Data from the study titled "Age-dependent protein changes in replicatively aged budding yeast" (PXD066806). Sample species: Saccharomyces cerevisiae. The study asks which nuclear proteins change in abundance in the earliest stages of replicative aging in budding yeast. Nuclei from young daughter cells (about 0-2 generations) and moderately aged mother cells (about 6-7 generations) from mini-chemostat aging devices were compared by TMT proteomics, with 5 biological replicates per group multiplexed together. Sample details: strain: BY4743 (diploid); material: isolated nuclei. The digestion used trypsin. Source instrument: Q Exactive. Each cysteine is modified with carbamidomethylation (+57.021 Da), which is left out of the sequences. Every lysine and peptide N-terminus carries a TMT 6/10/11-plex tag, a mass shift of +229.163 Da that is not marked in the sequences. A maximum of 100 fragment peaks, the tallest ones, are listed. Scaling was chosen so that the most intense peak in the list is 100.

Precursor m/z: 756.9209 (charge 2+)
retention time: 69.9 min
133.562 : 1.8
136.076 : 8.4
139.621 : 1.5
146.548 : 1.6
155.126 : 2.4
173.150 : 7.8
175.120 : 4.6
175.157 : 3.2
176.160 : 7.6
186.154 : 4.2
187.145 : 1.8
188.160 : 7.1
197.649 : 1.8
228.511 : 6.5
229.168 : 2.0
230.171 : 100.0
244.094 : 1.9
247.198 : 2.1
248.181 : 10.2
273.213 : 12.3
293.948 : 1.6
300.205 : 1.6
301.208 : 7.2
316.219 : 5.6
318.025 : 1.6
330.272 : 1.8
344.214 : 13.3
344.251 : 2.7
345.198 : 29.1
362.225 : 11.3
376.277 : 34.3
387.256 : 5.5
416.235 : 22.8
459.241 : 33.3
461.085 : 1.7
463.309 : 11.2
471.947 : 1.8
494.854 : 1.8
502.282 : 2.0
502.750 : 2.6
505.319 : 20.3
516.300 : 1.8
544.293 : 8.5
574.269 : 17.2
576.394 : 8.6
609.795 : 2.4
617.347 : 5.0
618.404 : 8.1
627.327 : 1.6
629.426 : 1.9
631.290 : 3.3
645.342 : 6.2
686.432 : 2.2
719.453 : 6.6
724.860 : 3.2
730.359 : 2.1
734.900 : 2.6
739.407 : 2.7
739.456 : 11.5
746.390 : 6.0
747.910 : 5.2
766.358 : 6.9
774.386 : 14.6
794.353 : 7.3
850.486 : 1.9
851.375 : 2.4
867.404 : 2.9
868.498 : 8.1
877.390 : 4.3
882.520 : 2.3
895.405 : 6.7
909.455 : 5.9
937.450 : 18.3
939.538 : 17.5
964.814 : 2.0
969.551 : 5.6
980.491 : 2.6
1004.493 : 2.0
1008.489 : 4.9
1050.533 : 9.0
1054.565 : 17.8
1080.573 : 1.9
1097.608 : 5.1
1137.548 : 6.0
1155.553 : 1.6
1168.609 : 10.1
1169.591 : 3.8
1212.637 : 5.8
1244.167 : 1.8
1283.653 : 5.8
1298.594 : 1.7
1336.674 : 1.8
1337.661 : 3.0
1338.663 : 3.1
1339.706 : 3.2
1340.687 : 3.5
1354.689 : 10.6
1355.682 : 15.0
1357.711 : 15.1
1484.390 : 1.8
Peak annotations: 376.277 y1 +K, 463.309 y2 +S, 576.394 y3 +L, 739.456 y4 +Y, 868.498 y5 +E, 969.551 y6 +T, 1097.608 y7 +Q, 1212.637 y8 +D, 301.208 b1 +A, 416.235 b2 +D, 544.293 b3 +Q, 645.342 b4 +T, 774.386 b5 +E, 937.450 b6 +Y, 1050.533 b7 +L, 850.486 y5-H2O, 1080.573 y7-NH3, 627.327 b4-H2O, 273.213 a1, 516.300 a3, 617.347 a4, 746.390 a5, 909.455 a6, 747.910 parent-H2O^2+, 136.076 Y immonium, 230.171 cleaved tag
Possible identities:
1) ADQTEYLSK (prob. 99%)
Modifications: only the fixed ones; Chemical formula: C61[13C]8H111N13[15N]2O22; Precursor error: +2.3 ppm; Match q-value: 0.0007; Source protein: ARF guanine-nucleotide exchange factor 2 (GEA2, P39993); Residues: 1124-1132; Termini: one end was not made by the enzyme